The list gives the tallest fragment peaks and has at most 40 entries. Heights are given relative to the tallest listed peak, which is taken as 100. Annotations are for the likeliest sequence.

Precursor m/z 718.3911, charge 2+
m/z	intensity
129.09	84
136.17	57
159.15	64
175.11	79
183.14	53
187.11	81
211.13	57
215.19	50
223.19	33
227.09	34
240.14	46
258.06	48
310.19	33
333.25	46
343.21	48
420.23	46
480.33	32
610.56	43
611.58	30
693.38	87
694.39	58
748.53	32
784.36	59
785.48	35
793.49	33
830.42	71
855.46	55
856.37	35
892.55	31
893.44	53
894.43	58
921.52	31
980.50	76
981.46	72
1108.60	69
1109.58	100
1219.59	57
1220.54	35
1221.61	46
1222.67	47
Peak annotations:
175.11  y(1)
187.11  a(2)
215.19  b(2)
310.19  b(3)-18
333.25  y(3)
420.23  y(4)
693.38  y(7)
830.42  b(9)
893.44  y(9)
980.50  y(10)
1108.60  y(12)
1221.61  y(13)
ID: ITLGASTVSSVSSAR
Confidence: high
Runners-up: n/a
Formula: C59H106N18O23; Calculated mass: 1434.7678 Da; Share of listed intensity explained: 35%; Backbone bonds with an ion: 9 of 14; Species: Mus musculus; Residues whose order the peaks leave open: I1-T2, G4-A5, T7-V8, S10-V11, S13-A14

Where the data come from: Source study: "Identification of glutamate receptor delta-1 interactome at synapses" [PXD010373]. The specimen is from Mus musculus. The protein sample was treated with trypsin for digestion. The instrument was Orbitrap Fusion Lumos, and the fragmentation method was HCD. MS2 resolution: low (0.5 m/z tolerance).